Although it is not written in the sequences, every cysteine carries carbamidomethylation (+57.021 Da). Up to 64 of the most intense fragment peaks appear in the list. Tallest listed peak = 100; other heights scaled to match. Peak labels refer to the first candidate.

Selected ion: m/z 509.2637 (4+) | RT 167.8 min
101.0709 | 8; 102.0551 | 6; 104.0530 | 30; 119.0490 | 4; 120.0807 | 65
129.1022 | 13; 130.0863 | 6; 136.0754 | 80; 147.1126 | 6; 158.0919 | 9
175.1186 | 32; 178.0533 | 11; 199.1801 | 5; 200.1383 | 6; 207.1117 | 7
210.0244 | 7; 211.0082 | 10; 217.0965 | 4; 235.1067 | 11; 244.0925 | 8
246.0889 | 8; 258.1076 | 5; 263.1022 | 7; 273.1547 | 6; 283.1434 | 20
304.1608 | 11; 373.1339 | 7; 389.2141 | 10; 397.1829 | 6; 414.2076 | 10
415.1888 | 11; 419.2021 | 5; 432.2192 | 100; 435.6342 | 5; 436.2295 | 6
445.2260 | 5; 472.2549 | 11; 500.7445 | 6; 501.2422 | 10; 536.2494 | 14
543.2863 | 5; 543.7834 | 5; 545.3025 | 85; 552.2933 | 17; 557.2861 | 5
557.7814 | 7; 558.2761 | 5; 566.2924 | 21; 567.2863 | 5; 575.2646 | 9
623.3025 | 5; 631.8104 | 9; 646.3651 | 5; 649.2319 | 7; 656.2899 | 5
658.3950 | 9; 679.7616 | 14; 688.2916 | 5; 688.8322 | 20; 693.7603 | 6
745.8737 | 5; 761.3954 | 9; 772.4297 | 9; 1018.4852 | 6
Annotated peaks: 432.2192 y3 | 545.3025 y4 | 120.0807 immonium F | 175.1186 y1 | 104.0530 immonium M | 566.2924 b9²⁺ | 688.8322 b11²⁺ | 304.1608 y2 | 415.1888 y3-NH3 | 472.2549 int. IMNI | 235.1067 int. DF-CO | 414.2076 y3-H2O | 631.8104 b10²⁺ | 761.3954 b6 | 772.4297 y6 | 158.0919 y1-NH3 | 244.0925 int. DQ | 101.0709 immonium Q | 246.0889 int. MN | 557.7814 b9-NH3²⁺ | 263.1022 int. DF | 373.1339 int. DQE | 102.0551 immonium E | 500.7445 b8-H2O²⁺ | 273.1547 y4²⁺ | 1018.4852 b8 | 258.1076 int. QE | 646.3651 b5 | 623.3025 b10-NH3²⁺ | 445.2260 b7²⁺ | 419.2021 b3 | 557.2861 b9-H2O²⁺
Best hit: RDFKVDQEIMNIIQER (confidence 99%)
Modifications: none
Chemical formula: C87H144N26O28S
Matched intensity: 62%
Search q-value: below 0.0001
Source protein: NADH dehydrogenase [ubiquinone] 1 beta subcomplex subunit 10 (Ndufb10, Q9DCS9)
Protein positions: 94-109
Neutral mass: 2033.026 Da

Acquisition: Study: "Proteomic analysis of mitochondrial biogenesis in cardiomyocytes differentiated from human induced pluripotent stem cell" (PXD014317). Species in the dataset: Homo sapiens and Mus musculus. Sample conditions: material: heart; time: adult (90 days); extract: mitochondria-enriched protein extract. The enzyme used for digestion was trypsin. The data come from Q Exactive.